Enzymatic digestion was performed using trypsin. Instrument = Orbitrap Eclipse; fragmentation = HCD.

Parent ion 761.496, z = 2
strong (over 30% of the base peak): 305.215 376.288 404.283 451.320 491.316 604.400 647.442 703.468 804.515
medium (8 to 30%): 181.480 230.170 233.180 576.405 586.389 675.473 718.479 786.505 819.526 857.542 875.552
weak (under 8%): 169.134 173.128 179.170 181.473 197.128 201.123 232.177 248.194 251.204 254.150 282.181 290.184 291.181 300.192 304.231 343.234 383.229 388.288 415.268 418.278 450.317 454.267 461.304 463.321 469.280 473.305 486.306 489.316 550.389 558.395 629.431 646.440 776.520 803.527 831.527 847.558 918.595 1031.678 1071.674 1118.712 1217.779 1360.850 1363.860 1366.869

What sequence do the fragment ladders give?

Converting the precursor at m/z 761.496 (2+) to neutral mass gives 1520.977 Da.

y series, C-terminal end first, starting from the mass of water plus a proton (19.018):
y1 451.320: +432.302 = K(+304.21)
y2 550.389: +99.069 = V
y3 647.442: +97.053 = P
y4 718.479: +71.037 = A
y5 819.526: +101.047 = T
y6 918.595: +99.069 = V
y7 1031.678: +113.083 = L/I
y8 1118.712: +87.034 = S
From the end of the y ladder to the whole peptide (MH+): 403.27 = V with the terminal +304.21

From a start of one proton (1.007), the b ions read from the N-terminal end:
b1 404.283: +403.276 = V with the terminal +304.21
b2 491.316: +87.033 = S
b3 604.400: +113.084 = L/I
b4 703.468: +99.068 = V
b5 804.515: +101.047 = T
b6 875.552: +71.037 = A
b8 1071.674: +196.122 = tentatively P + V, order unknown
From the last b ion to the whole peptide (MH+, less water): 432.30 = K(+304.21)

The peptide that matches is [TMTpro]-VSLVTAPVK[TMTpro], with a calculated mass of 1520.979 Da. The steps do not tell L from I, so the letters chosen there are not shown by the ladders.

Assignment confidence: 0.99
What each peak is: y1 at 451.320 | y2 at 550.389 | y3 at 647.442 | y4 at 718.479 | y5 at 819.526 | y6 at 918.595 | y7 at 1031.678 | y8 at 1118.712 | b1 at 404.283 | b2 at 491.316 | b3 at 604.400 | b4 at 703.468 | b5 at 804.515 | b6 at 875.552 | b8 at 1071.674 | y3-H2O at 629.431 | b2-H2O at 473.305 | b3-H2O at 586.389 | b5-H2O at 786.505 | b6-H2O at 857.542 | a1 at 376.288 | a2 at 463.321 | a3 at 576.405 | a4 at 675.473 | a5 at 776.520 | a6 at 847.558 | internal-PV-CO at 169.134 | internal-SL-CO at 173.128 | internal-PV at 197.128 | internal-SL at 201.123 | internal-SLV-H2O at 282.181 | internal-SLV at 300.192 | tag ion at 305.215